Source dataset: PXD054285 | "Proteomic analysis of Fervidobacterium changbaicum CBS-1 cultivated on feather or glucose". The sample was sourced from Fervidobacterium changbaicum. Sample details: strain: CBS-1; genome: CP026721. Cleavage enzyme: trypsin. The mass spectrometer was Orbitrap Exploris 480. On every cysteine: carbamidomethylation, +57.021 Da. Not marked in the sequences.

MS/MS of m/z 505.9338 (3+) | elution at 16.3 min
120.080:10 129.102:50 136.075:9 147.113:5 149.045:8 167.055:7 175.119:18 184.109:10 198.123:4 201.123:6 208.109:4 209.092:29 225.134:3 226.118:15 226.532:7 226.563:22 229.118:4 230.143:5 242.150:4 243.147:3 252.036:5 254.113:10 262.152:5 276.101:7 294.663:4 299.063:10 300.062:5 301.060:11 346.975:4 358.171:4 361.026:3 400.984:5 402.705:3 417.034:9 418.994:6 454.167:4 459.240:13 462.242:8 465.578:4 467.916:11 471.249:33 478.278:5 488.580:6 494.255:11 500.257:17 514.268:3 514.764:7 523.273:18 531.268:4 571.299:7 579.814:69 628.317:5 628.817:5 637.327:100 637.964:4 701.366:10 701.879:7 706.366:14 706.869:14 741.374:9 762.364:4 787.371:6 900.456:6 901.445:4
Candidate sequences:
1. NKDLQLSEEQRR 0.99
Mods: none | Elemental formula: C61H106N22O23 | Monoisotopic mass: 1514.7801 Da | Explained intensity: 47% | Bond coverage: 9 of 11 | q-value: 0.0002 | Protein match: AAA family ATPase (CBS1_05155, A0ABX5QRX4) | Position in protein: 575-586 | Organism: Fervidobacterium changbaicum | Precursor neutral mass: 1514.780 Da | Stretches of unproven order: S7-E8, Q10-R11
Ions assigned:
120.080 10 ?
129.102 50 ?
136.075 9 ?
147.113 5 ?
149.045 8 ?
167.055 7 ?
175.119 18 y1+
184.109 10 ?
198.123 4 ?
201.123 6 internal LS
208.109 4 ?
209.092 29 ?
225.134 3 b2-H2O+
226.118 15 b2-NH3+
226.532 7 ?
226.563 22 ?
229.118 4 internal DL
230.143 5 y3++
242.150 4 internal LQ
243.147 3 b2+
252.036 5 ?
254.113 10 ?
262.152 5 ?
276.101 7 ?
294.663 4 y4++
299.063 10 ?
300.062 5 ?
301.060 11 ?
346.975 4 ?
358.171 4 b3+
361.026 3 ?
400.984 5 ?
402.705 3 y6++
417.034 9 ?
418.994 6 ?
454.167 4 ?
459.240 13 y7++
462.242 8 ?
465.578 4 ?
467.916 11 y11+++
471.249 33 ?
478.278 5 ?
488.580 6 ?
494.255 11 ?
500.257 17 precursor-NH3+++
514.268 3 y8-H2O++
514.764 7 y8-NH3++
523.273 18 y8++
531.268 4 ?
571.299 7 y4-NH3+
579.814 69 y9++
628.317 5 y10-H2O++
628.817 5 y10-NH3++
637.327 100 y10++
637.964 4 ?
701.366 10 ?
701.879 7 ?
706.366 14 ?
706.869 14 ?
741.374 9 ?
762.364 4 ?
787.371 6 y6-NH3+
900.456 6 y7-NH3+
901.445 4 ?